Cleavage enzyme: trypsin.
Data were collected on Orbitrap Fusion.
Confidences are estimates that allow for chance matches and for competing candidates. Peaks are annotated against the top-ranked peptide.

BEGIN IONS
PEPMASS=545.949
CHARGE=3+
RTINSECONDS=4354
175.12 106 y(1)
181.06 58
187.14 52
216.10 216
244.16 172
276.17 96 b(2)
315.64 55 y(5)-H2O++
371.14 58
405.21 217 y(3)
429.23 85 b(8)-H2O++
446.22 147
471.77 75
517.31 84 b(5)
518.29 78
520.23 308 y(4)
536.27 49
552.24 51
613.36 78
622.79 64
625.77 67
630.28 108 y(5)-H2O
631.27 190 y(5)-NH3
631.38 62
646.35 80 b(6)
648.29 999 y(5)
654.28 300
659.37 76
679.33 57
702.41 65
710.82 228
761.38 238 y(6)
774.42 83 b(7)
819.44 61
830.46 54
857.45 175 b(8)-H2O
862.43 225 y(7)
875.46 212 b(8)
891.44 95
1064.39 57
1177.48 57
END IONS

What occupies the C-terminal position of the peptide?
Arginine (R)

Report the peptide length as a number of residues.
Number of residues: 14.

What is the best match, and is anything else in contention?
FKGALEQTIQDTER (secure)

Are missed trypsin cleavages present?
1 in total, after K2.

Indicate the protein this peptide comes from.
Phosphoenolpyruvate-protein phosphotransferase (ptsP, A0AA41FHT9, Enterocloster citroniae), residues 41 to 54; it is shared, with other genes numbering 1.

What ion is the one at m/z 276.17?
m/z 276.17: b(2), the first 2 residues (FK), charge 1+.

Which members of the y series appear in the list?
y1, y3, y4, y5, y6 and y7.